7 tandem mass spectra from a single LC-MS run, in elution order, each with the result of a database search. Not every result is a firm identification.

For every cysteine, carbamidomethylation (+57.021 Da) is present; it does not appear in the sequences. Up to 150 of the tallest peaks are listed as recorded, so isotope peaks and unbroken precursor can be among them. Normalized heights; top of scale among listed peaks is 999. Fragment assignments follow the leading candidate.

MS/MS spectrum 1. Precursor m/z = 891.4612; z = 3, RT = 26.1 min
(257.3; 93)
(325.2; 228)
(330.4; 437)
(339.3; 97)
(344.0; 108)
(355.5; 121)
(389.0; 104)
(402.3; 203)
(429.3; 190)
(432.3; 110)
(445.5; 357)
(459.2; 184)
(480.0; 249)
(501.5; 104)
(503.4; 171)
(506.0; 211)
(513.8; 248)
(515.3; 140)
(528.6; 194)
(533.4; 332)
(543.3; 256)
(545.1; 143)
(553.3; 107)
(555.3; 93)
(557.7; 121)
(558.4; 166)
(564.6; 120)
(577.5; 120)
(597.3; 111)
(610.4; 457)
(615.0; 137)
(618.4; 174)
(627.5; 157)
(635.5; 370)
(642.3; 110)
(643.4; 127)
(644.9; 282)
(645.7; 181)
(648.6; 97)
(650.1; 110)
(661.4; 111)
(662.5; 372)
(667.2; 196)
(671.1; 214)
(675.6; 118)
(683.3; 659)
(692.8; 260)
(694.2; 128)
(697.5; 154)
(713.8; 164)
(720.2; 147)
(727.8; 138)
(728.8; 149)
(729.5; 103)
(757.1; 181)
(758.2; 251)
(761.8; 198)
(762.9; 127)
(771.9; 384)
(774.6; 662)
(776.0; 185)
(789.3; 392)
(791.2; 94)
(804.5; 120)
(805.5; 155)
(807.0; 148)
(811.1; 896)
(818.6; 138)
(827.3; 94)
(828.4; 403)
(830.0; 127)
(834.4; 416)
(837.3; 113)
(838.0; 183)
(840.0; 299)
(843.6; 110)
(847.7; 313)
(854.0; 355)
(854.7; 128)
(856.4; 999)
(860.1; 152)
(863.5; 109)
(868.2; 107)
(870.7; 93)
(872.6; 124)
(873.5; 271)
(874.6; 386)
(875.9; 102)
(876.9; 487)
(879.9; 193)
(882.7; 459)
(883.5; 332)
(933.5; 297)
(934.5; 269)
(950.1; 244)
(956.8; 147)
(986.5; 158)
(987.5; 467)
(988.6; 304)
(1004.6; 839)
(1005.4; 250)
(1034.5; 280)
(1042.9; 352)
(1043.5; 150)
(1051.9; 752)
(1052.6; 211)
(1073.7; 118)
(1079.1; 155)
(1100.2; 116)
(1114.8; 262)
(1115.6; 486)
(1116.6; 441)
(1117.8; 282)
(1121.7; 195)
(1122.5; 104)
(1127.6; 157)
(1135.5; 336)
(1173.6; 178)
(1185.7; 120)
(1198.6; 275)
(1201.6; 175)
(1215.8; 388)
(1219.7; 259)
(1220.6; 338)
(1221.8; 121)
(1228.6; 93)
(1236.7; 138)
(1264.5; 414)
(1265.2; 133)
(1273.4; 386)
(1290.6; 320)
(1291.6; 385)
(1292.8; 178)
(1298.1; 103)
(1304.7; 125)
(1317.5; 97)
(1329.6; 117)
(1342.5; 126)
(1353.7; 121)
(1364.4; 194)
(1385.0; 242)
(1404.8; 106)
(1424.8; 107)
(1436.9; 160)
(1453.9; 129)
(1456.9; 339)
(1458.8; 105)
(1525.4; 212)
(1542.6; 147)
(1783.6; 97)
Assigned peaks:
mz,ion
533.4,y4
661.4,y5
774.6,y6
445.5,y7²⁺
1004.6,y8
1219.7,y10
1290.6,y11
987.5,y17²⁺
1051.9,y18²⁺
1115.6,y19²⁺
1215.8,y21²⁺
811.1,y21³⁺
854.0,y22³⁺
330.4,b3
1198.6,b10
635.5,b11²⁺
1453.9,b13
727.8,b13²⁺
950.1,b17²⁺
1135.5,b20²⁺
643.4,y5-H2O
Hits:
#1 LESLKQEQEIALASQN[Deamidated]DIKEQEK - more likely than not
#2 LESLKQEQEIALASQ[Deamidated]NDIKEQEK - less likely
#3 LESLKQEQEIALASQNDIKEQ[Deamidated]EK - less likely
Same sequence; the site is what is uncertain.
Measured neutral mass: 2671.362 Da

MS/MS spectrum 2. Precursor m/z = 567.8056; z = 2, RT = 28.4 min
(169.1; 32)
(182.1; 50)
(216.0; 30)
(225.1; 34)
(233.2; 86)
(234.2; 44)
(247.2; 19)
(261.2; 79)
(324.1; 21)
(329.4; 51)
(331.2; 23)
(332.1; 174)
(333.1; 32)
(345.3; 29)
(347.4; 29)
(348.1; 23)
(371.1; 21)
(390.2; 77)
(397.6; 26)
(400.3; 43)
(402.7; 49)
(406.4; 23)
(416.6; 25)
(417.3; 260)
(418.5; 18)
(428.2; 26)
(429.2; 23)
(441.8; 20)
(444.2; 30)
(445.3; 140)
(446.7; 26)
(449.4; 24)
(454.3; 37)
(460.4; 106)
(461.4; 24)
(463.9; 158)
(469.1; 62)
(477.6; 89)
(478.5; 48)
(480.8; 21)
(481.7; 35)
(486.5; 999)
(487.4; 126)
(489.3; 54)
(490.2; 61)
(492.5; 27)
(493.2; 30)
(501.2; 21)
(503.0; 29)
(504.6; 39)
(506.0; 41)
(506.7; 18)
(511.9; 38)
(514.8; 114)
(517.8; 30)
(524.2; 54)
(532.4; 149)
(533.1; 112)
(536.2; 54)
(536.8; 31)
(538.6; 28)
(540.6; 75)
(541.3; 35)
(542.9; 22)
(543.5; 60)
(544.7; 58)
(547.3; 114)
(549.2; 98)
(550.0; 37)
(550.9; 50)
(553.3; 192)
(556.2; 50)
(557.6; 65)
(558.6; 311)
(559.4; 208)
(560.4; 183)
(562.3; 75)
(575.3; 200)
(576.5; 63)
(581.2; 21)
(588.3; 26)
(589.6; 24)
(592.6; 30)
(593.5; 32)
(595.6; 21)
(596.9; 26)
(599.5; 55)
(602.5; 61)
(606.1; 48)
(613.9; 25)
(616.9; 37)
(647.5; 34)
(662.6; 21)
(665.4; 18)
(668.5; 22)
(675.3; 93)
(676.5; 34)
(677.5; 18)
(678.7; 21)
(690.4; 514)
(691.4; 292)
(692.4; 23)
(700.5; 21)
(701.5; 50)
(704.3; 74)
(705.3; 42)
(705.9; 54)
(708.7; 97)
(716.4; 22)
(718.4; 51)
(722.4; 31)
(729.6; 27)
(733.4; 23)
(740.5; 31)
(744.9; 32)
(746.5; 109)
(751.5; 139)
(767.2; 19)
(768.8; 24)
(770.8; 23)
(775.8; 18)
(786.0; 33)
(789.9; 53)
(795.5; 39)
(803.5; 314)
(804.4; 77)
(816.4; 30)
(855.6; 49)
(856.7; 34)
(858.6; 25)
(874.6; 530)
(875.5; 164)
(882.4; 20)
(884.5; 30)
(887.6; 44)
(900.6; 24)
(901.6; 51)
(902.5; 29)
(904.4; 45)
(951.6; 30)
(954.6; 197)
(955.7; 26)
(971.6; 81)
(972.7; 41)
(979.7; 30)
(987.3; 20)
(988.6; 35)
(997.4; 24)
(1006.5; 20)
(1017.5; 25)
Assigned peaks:
mz,ion
347.4,y3
460.4,y4
575.3,y5
690.4,y6
803.5,y7
874.6,y8
971.6,y9
486.5,y9²⁺
261.2,b2
332.1,b3
445.3,b4
675.3,b6
901.6,b8
988.6,b9
954.6,y9-NH3
884.5,b8-NH3
233.2,a2
417.3,a4
558.6,prec-H2O²⁺
461.4,y4 M+1
576.5,y5 M+1
676.5,b6 M+1
691.4,y6 M+1
804.4,y7 M+1
875.5,y8 M+1
902.5,b8 M+1
955.7,y9-NH3 M+1
972.7,y9 M+1
Hits:
#1 YPAIN[Deamidated]DLISK - almost certain
Cleavages seen: 9 of 9 | Measured neutral mass: 1133.597 Da

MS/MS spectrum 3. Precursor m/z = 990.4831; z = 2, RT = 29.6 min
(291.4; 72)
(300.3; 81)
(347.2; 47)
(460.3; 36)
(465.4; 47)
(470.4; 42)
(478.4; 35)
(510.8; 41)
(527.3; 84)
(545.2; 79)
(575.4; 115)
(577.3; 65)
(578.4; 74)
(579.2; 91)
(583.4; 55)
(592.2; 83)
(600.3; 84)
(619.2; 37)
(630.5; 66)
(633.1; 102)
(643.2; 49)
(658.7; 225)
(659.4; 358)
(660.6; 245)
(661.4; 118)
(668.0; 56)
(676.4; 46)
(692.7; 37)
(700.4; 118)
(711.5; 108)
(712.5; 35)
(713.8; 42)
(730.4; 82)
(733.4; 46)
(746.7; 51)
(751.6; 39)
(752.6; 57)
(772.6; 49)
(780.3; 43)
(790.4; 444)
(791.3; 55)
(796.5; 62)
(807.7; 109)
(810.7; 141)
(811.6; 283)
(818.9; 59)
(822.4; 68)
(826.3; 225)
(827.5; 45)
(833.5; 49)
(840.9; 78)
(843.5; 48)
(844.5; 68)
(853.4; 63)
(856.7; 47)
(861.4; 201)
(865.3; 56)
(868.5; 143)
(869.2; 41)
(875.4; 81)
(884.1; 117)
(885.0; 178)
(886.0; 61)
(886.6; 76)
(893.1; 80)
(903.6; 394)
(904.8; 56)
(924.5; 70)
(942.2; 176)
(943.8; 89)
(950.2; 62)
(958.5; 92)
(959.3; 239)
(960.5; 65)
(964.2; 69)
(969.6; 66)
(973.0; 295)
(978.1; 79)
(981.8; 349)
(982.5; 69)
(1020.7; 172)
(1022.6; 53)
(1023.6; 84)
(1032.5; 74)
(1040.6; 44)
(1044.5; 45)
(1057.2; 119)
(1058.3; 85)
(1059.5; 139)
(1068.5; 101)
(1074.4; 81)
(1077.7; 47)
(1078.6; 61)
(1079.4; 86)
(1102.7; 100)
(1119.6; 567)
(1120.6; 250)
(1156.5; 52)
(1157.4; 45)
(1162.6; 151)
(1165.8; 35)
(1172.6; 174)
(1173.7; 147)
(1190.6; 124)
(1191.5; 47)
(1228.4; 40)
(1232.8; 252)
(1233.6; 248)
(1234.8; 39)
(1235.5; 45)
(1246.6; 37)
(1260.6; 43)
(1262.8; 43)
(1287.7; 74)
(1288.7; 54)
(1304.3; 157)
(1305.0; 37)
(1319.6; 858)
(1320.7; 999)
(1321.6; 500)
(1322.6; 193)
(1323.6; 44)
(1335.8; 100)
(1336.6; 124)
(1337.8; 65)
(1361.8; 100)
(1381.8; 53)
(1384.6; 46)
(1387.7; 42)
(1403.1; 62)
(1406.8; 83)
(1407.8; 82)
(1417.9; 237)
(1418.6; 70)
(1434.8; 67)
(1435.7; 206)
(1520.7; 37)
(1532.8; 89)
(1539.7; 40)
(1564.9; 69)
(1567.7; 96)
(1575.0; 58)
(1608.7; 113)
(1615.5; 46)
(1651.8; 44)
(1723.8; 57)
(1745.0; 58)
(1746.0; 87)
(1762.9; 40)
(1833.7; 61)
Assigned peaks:
mz,ion
347.2,y3
460.3,y4
575.4,y5
676.4,y6
790.4,y7
903.6,y8
1032.5,y9
1119.6,y10
1232.8,y11
1417.9,y13
1532.8,y14
884.1,y16²⁺
861.4,b8
1077.7,b10
1190.6,b11
1520.7,b14
1762.9,b16
659.4,y6-NH3
1102.7,y10-NH3
730.4,b7-H2O
843.5,b8-H2O
844.5,b8-NH3
1059.5,b10-H2O
1172.6,b11-H2O
1287.7,b12-NH3
1387.7,b13-H2O
1746.0,b16-NH3
592.2,a6
833.5,a8
981.8,prec-H2O²⁺
791.3,y7 M+1
904.8,y8 M+1
1120.6,y10 M+1
1173.7,b11-H2O M+1
1191.5,b11 M+1
1233.6,y11 M+1
1288.7,b12-NH3 M+1
Hits:
#1 VNSFDGQISEINTN[Deamidated]LEAK - highly likely
#2 VNSFDGQISEIN[Deamidated]TNLEAK - less likely
Same sequence; the site is what is uncertain.
Cleavages seen: 13 of 17 | Measured neutral mass: 1978.952 Da

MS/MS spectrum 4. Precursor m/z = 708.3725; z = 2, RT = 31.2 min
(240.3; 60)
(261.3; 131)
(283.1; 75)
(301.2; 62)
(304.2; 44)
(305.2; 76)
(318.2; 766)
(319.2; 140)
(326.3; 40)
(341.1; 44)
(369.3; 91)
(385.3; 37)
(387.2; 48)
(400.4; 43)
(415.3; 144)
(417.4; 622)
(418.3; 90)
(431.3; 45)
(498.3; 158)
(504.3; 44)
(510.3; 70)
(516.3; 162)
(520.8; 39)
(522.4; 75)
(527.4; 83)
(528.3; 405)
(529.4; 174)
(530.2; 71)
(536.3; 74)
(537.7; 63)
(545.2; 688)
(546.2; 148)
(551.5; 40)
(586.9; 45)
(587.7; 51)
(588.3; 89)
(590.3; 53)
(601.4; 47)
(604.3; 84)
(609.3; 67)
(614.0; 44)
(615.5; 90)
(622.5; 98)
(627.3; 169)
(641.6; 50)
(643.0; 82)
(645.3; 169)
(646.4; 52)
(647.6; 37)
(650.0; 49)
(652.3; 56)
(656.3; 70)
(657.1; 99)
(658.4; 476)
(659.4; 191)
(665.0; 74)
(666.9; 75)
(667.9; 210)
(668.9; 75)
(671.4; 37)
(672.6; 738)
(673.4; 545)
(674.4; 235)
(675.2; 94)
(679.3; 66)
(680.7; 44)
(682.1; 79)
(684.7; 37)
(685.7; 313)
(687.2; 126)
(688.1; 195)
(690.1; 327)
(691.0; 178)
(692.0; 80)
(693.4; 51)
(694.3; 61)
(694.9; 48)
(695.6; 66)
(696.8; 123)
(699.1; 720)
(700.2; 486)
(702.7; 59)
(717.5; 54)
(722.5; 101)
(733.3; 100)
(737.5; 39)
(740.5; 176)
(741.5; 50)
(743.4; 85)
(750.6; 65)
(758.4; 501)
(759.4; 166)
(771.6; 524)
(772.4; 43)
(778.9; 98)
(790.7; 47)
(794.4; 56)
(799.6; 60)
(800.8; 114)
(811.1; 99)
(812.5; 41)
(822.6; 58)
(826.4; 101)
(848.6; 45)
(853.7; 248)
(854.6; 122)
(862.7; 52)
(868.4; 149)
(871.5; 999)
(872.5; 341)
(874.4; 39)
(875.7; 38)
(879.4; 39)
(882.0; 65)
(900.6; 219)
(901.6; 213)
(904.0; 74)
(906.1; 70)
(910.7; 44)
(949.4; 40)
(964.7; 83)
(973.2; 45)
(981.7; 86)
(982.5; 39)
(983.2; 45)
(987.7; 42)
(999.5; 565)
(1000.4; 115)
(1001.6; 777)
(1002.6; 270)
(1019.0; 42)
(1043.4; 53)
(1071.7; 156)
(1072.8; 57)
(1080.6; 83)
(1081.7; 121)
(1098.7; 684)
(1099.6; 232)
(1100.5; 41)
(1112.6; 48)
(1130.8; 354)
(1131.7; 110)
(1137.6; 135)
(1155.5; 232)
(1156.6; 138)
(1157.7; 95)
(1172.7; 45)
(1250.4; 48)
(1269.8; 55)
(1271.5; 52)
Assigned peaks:
mz,ion
261.3,y2
318.2,y3
417.4,y4
545.2,y5
658.4,y6
771.6,y7
900.6,y8
1001.6,y9
1130.8,y10
622.5,y11²⁺
415.3,b4
516.3,b5
645.3,b6
758.4,b7
871.5,b8
999.5,b9
1098.7,b10
1155.5,b11
1269.8,b12
301.2,y3-NH3
528.3,y5-NH3
1112.6,y10-H2O
498.3,b5-H2O
627.3,b6-H2O
1080.6,b10-H2O
1137.6,b11-H2O
387.2,a4
699.1,prec-H2O²⁺
418.3,y4 M+1
529.4,y5-NH3 M+1
546.2,y5 M+1
646.4,b6 M+1
659.4,y6 M+1
759.4,b7 M+1
772.4,y7 M+1
872.5,b8 M+1
1000.4,b9 M+1
1002.6,y9 M+1
1099.6,b10 M+1
1131.7,y10 M+1
1156.6,b11 M+1
Hits:
#1 N[Deamidated]GIETELIQVGNK - almost certain
Cleavages seen: 11 of 12 | Measured neutral mass: 1414.730 Da

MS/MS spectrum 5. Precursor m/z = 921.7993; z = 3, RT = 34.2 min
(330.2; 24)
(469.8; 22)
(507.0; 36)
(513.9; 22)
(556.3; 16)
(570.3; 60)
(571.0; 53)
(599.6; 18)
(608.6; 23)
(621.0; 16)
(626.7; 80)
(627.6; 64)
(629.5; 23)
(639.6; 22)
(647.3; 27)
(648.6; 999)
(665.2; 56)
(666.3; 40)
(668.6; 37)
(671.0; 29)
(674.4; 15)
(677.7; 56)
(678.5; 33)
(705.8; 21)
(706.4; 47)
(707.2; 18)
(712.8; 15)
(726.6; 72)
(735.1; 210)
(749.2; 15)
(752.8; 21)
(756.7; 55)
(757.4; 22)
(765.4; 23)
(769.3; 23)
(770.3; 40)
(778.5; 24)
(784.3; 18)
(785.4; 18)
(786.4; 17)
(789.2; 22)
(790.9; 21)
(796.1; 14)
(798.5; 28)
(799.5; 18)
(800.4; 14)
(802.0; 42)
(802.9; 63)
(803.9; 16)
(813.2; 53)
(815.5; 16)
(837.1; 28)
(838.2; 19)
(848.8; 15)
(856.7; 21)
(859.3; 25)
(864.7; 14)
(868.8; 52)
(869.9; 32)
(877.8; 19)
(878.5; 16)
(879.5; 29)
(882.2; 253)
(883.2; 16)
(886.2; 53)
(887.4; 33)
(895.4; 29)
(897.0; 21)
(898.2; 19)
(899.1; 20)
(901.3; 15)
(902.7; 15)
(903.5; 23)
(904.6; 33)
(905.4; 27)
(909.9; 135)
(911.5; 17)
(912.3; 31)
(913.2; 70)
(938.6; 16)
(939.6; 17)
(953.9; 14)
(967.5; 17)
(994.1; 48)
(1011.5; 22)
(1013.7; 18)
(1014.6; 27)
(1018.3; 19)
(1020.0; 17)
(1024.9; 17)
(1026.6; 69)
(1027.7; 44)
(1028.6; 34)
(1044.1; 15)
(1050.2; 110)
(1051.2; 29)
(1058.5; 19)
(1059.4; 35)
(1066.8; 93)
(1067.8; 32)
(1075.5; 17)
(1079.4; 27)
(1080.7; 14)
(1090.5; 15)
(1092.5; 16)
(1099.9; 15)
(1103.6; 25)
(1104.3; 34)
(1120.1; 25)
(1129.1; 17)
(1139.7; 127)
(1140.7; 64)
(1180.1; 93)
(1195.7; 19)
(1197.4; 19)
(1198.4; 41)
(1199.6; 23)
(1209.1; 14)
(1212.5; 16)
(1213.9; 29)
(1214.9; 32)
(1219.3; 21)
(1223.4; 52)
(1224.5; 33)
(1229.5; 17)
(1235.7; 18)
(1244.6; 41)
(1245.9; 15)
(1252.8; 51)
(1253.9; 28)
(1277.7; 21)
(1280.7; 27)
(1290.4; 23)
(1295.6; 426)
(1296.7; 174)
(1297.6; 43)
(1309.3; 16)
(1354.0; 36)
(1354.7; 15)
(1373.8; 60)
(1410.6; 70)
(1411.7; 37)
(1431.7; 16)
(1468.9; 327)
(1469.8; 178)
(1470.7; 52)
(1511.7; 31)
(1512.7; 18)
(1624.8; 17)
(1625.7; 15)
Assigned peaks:
mz,ion
778.5,y8
1295.6,y12
648.6,y12²⁺
1410.6,y13
705.8,y13²⁺
1511.7,y14
798.5,b7
1026.6,b9
1139.7,b10
1252.8,b11
626.7,b11²⁺
1468.9,b13
735.1,b13²⁺
1050.2,b18²⁺
1180.1,b21²⁺
1280.7,b23²⁺
647.3,y7-H2O
1066.8,y20-H2O²⁺
799.5,b7 M+1
1027.7,b9 M+1
1140.7,b10 M+1
1253.9,b11 M+1
1296.7,y12 M+1
1411.7,y13 M+1
1469.8,b13 M+1
1512.7,y14 M+1
Hits:
#1 KIENEAIDLIITDPPYCIGTTSN[Deamidated]GK - highly likely
Cleavages seen: 10 of 24 | Measured neutral mass: 2762.376 Da

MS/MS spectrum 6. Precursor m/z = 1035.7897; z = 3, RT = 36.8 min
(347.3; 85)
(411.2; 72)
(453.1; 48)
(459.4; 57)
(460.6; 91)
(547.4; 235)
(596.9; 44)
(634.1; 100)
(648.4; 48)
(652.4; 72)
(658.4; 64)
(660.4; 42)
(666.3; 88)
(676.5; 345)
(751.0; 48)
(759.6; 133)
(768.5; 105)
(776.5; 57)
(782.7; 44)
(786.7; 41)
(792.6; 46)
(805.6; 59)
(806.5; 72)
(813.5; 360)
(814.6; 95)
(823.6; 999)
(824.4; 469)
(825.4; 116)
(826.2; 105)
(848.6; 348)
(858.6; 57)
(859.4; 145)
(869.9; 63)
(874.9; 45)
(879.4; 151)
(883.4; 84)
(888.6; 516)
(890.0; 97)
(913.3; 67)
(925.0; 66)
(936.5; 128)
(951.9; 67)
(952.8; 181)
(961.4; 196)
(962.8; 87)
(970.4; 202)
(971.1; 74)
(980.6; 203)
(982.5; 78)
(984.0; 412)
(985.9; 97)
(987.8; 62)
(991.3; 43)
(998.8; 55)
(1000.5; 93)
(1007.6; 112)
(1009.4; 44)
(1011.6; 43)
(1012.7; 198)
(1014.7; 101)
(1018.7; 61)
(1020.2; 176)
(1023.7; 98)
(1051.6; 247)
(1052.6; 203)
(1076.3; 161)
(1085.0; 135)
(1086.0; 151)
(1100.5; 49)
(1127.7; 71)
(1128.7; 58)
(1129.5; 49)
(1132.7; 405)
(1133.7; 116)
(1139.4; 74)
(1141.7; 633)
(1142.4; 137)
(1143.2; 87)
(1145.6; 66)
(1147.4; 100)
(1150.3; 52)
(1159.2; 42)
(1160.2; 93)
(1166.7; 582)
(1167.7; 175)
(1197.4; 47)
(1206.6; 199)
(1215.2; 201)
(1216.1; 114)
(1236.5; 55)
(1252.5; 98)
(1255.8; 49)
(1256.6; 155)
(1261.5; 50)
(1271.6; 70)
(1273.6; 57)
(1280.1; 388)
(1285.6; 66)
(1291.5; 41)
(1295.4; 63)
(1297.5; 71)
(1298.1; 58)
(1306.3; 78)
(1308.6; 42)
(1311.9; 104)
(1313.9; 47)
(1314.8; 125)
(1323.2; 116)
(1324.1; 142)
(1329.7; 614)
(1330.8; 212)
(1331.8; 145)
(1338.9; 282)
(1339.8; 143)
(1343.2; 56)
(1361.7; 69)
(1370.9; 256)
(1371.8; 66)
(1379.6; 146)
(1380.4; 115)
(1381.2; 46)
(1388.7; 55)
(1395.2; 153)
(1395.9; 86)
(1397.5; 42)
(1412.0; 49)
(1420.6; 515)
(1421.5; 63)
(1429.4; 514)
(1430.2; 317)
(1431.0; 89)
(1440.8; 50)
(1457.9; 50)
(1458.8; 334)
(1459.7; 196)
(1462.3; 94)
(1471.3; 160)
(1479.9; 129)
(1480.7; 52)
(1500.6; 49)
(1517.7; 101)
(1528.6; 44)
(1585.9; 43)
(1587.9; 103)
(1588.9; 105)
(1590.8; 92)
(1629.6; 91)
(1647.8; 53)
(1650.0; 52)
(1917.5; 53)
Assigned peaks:
mz,ion
347.3,y3
547.4,y5
676.5,y6
823.6,y7
936.5,y8
1051.6,y9
1166.7,y10
1329.7,y11
1458.8,y12
1587.9,y13
980.6,y16²⁺
1160.2,y19²⁺
1295.4,y21²⁺
1338.9,y22²⁺
1395.2,y23²⁺
1145.6,b9
1273.6,b10
1388.7,b11
1517.7,b12
759.6,b12²⁺
888.6,b14²⁺
1085.0,b17²⁺
1141.7,b18²⁺
1215.2,b19²⁺
1323.2,b21²⁺
1379.6,b22²⁺
1429.4,b23²⁺
1479.9,b24²⁺
658.4,y6-H2O
806.5,y7-NH3
1440.8,y12-H2O
411.2,b3-H2O
768.5,b6-H2O
1256.6,b10-NH3
1132.7,b18-H2O²⁺
824.4,y7 M+1
1052.6,y9 M+1
1167.7,y10 M+1
1330.8,y11 M+1
1459.7,y12 M+1
1588.9,y13 M+1
Hits:
#1 EWLSNRDEDQDEEEYDDIFESLVTK selected as M+1 - almost certain
Cleavages seen: 20 of 24 | Measured neutral mass: 3104.347 Da (M+1 peak)

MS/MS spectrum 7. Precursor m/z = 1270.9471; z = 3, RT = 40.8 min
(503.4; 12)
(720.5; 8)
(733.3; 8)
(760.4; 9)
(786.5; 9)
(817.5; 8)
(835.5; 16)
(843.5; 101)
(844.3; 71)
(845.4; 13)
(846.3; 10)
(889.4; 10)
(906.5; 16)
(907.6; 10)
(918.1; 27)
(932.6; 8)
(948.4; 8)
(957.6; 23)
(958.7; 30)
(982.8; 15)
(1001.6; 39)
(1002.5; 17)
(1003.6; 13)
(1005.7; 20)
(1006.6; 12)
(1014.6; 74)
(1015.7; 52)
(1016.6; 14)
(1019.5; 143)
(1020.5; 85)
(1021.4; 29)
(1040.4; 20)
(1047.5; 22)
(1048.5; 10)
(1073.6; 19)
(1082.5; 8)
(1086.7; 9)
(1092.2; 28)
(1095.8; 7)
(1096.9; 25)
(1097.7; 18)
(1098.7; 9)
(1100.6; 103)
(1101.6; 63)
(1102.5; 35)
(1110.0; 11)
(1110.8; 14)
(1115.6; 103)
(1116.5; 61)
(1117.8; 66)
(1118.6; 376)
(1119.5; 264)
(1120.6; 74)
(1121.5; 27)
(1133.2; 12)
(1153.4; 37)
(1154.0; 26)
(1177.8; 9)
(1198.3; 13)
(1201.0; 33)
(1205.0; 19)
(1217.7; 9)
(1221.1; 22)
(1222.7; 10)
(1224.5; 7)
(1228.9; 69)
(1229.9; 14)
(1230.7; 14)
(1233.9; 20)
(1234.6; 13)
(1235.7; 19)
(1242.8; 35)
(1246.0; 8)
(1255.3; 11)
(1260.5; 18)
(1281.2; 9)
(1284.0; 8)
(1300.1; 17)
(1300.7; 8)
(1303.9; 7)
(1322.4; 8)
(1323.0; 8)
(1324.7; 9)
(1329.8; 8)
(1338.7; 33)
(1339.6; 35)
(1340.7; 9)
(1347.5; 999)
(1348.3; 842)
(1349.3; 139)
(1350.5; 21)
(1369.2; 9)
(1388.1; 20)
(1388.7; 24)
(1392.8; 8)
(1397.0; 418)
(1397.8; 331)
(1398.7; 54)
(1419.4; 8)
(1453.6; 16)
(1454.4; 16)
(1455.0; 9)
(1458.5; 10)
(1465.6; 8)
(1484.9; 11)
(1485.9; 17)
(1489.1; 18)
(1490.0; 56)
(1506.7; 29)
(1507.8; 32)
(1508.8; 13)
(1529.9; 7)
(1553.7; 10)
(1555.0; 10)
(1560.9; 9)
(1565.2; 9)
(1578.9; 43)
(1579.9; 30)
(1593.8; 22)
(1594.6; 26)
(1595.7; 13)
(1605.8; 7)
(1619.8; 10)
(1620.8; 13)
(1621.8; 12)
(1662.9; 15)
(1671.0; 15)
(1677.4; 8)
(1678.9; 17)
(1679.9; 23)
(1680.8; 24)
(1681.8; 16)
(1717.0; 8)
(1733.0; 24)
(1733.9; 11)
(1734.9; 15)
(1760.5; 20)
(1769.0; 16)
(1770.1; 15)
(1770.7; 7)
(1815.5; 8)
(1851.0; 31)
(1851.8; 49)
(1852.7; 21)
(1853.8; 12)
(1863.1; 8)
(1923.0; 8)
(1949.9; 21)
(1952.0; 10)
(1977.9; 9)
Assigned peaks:
mz,ion
843.5,y7
957.6,y8
1014.6,y9
1115.6,y10
1593.8,y14
918.1,y16²⁺
1347.5,y23²⁺
1397.0,y24²⁺
1019.5,b10
1118.6,b11
1733.0,b16
1001.6,b10-H2O
1100.6,b11-H2O or b20-H2O²⁺
844.3,y7 M+1
1002.5,b10-H2O M+1
1015.7,y9 M+1
1020.5,b10 M+1
1116.5,y10 M+1
1119.5,b11 M+1
1594.6,y14 M+1
1733.9,b16 M+1
Hits:
#1 LAN[Deamidated]GDSFEAIVPQYLIDEQISDYITGNPDQNIEK - more likely than not
Measured neutral mass: 3809.819 Da

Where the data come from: Material from Eubacterium limosum was analysed. Recorded for this sample: strain: ATCC 8486; genome: CP019962.1; material: cells; treatment: gamma-butyrobetaine as growth substrate; dose: 50 mM; medium: defined anaerobic low salt medium. The protein sample was treated with trypsin for digestion. For these measurements the instrument was Orbitrap Fusion. The fragment scans are low resolution (about ±0.5 m/z).